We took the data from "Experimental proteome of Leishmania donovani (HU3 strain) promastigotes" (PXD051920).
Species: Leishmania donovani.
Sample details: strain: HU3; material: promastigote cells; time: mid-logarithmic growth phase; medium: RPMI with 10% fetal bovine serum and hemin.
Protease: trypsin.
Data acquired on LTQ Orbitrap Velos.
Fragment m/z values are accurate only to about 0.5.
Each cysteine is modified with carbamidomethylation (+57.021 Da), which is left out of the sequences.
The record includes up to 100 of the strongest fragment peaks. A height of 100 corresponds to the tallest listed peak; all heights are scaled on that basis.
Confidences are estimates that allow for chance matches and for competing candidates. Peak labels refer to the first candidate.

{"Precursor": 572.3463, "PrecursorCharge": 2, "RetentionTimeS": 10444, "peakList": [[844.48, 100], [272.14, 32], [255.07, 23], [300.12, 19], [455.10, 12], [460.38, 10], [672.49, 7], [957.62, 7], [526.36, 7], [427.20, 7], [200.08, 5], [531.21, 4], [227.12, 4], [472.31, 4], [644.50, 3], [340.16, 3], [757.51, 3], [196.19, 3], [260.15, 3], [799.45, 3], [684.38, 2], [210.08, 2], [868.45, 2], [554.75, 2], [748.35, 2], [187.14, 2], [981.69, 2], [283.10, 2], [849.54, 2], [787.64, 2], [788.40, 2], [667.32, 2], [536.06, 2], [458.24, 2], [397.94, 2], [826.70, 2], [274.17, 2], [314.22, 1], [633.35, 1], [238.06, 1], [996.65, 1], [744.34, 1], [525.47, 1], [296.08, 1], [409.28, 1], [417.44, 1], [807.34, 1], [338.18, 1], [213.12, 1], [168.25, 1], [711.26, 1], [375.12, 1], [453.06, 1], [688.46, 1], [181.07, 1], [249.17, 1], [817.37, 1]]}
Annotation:
* 260.15 = y2
* 460.38 = y4
* 672.49 = y6
* 844.48 = y8
* 957.62 = y9
* 300.12 = b2
* 472.31 = b4
* 684.38 = b6
* 340.16 = b3-NH3
* 455.10 = b4-NH3
* 272.14 = a2
Leading candidate: WIGDVLSILK (almost certain, 99%)
Mods: none
Precursor mass error: +7.1 ppm
Share of listed intensity explained: 64%
Precursor neutral mass: 1142.678 Da